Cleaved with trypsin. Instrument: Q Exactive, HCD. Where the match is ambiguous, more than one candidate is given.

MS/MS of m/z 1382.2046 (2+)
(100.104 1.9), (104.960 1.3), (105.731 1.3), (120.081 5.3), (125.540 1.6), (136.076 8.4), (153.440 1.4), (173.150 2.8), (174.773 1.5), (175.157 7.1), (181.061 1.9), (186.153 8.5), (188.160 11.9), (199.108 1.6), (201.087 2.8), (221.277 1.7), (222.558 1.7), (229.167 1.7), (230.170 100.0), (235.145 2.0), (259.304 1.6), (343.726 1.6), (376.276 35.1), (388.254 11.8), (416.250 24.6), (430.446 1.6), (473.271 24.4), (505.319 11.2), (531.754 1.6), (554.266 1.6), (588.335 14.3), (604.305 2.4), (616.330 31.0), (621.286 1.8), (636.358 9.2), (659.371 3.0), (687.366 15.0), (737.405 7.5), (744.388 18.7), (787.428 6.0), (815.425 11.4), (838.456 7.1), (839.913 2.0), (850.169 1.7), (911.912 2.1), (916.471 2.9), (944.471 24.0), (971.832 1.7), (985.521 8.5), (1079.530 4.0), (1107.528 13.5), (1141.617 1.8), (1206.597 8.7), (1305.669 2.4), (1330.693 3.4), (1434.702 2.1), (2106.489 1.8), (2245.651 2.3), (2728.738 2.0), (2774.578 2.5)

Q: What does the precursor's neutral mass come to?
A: From (m/z − 1.00728) × 2 we get 2762.395 Da.

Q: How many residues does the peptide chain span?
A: 21 residues in total.

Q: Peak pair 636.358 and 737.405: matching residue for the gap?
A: The separation is 101.047, consistent with threonine (T) at residue mass 101.048.

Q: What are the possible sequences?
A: [TMT6plex]-WGE[Methyl]AGAEYVVESTGVFTTMEK[TMT6plex] (0.90)

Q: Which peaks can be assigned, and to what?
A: F immonium = 120.08, Y immonium = 136.08, GE[Methyl] internal = 201.09, whole tag = 230.17, y1 = 376.28, a1 = 388.25, b1 = 416.25, b2 = 473.27, y2 = 505.32, a3 = 588.34, b3 = 616.33, y3 = 636.36, a4 = 659.37, b4 = 687.37, y4 = 737.41, b5 = 744.39, a6 = 787.43, b6 = 815.43, y5 = 838.46, a7 = 916.47, b7 = 944.47, y6 = 985.52, a8 = 1079.53, b8 = 1107.53, y8 = 1141.62, b9 = 1206.60, b10 = 1305.67, b11 = 1434.70

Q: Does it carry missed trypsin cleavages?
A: No missed sites.

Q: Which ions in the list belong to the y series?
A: y1, y2, y3, y4, y5, y6 and y8.